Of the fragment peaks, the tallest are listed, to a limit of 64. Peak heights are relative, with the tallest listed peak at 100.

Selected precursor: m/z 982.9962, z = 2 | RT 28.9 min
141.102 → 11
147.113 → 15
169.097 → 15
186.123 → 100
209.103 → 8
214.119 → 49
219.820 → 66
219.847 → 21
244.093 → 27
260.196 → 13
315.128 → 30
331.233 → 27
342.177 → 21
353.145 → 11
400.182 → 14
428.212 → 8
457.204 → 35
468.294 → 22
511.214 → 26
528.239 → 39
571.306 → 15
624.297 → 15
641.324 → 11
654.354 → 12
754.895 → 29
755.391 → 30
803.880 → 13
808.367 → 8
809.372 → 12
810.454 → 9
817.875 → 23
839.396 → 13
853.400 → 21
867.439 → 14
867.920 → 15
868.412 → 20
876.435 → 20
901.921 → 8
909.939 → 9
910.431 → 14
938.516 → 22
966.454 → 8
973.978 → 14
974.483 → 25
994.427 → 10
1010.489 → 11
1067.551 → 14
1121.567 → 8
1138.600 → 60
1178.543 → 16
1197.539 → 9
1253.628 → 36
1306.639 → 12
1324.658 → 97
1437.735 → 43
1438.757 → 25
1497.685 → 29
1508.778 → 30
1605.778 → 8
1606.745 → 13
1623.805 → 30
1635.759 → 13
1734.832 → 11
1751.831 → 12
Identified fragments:
m/z 147.113: y1
m/z 260.196: y2
m/z 331.233: y3
m/z 468.294: y4
m/z 654.354: y6
m/z 810.454: y7
m/z 938.516: y8
m/z 1067.551: y9
m/z 1138.600: y10
m/z 1253.628: y11
m/z 1324.658: y12
m/z 1437.735: y13
m/z 1508.778: y14
m/z 754.895: y14^2+
m/z 1623.805: y15
m/z 876.435: y16^2+
m/z 214.119: b2
m/z 342.177: b3
m/z 457.204: b4
m/z 528.239: b5
m/z 641.324: b6
m/z 1497.685: b14
m/z 817.875: b15^2+
m/z 853.400: b16^2+
m/z 909.939: b17^2+
m/z 1121.567: y10-NH3
m/z 1306.639: y12-H2O
m/z 1605.778: y15-H2O
m/z 1734.832: y16-NH3
m/z 867.439: y16-H2O^2+
m/z 867.920: y16-NH3^2+
m/z 511.214: b5-NH3
m/z 624.297: b6-NH3
m/z 809.372: b8-H2O
m/z 186.123: a2
m/z 973.978: p-H2O^2+
m/z 974.483: p-NH3^2+
m/z 209.103: HA internal
m/z 244.093: QD internal
m/z 315.128: QDA internal
m/z 428.212: QDAI internal
m/z 755.391: y14^2+ M+1
Best hit: NVQDAIADAEQRGEHALK
Confidence in the match: 99%
Modifications: none
Molecular formula: C81H133N27O30
Monoisotopic mass: 1963.9712 Da
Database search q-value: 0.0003
Source protein: Keratin, type II cytoskeletal 2 epidermal (KRT2, P35908)
Protein positions: 419-436
Measured neutral mass: 1963.978 Da

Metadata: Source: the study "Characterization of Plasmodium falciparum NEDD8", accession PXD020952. Taxonomy: Plasmodium falciparum D10. Recorded for this sample: strain: D10; material: asexual erythrocytic stage parasites (saponin-isolated); treatment: anti-HA immunoprecipitation; medium: RPMI1640-albumax in human erythrocytes; time: asynchronous culture; extract: anti-HA immunoprecipitate, in-gel trypsin digest. The digestion used trypsin. Setup: Q Exactive HF, HCD.